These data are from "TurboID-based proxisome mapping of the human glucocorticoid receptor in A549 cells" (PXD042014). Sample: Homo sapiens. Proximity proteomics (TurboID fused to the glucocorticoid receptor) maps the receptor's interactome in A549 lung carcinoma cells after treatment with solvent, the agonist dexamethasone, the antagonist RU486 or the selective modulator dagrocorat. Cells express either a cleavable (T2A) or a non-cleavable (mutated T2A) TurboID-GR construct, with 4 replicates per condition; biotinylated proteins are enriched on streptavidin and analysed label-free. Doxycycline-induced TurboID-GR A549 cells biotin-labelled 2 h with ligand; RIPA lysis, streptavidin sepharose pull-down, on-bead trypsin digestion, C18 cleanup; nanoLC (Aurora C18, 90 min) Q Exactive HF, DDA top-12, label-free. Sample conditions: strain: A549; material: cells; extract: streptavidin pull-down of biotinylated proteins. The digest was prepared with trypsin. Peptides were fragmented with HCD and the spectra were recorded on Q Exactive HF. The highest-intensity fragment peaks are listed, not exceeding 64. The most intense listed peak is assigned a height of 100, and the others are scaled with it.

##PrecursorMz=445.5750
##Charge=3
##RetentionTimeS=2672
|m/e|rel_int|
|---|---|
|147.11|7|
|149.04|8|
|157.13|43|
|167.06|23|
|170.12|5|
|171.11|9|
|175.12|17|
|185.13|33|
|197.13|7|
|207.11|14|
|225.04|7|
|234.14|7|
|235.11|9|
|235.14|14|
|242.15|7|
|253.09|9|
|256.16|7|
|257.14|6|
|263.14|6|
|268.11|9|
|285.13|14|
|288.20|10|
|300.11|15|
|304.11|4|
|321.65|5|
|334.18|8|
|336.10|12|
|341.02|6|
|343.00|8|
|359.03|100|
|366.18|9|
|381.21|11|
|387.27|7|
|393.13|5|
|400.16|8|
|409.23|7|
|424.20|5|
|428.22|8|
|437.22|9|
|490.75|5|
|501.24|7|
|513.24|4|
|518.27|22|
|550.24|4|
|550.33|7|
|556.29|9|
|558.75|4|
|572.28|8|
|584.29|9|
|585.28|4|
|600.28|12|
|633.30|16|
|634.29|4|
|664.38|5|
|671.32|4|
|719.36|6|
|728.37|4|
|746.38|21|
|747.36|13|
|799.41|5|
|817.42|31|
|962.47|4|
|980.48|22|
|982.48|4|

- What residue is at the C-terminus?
  Lysine, written K.

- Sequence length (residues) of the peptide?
  The peptide is 12 residues long.

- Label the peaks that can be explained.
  {"147.11": "y1 +K", "234.14": "y2 +S", "381.21": "y3 +F", "518.27": "y4 +H", "633.30": "y5 +D", "746.38": "y6 +L", "817.42": "y7 +A", "980.48": "y8 +Y", "490.75": "y8++", "185.13": "b2 +LA", "256.16": "b3 +A", "501.24": "y4-NH3", "728.37": "y6-H2O", "799.41": "y7-H2O", "962.47": "y8-H2O", "157.13": "a2", "242.15": "int. AAV", "334.18": "int. AVY", "366.18": "int. LDH", "400.16": "int. DHF", "437.22": "int. ALDH", "513.24": "int. LDHF"}

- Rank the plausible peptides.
  - LAAVYALDHFSK (prob. 99%)

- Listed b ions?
  b2 and b3.

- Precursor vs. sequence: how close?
  Theory gives m/z 445.5750; the error is then +0.1 ppm.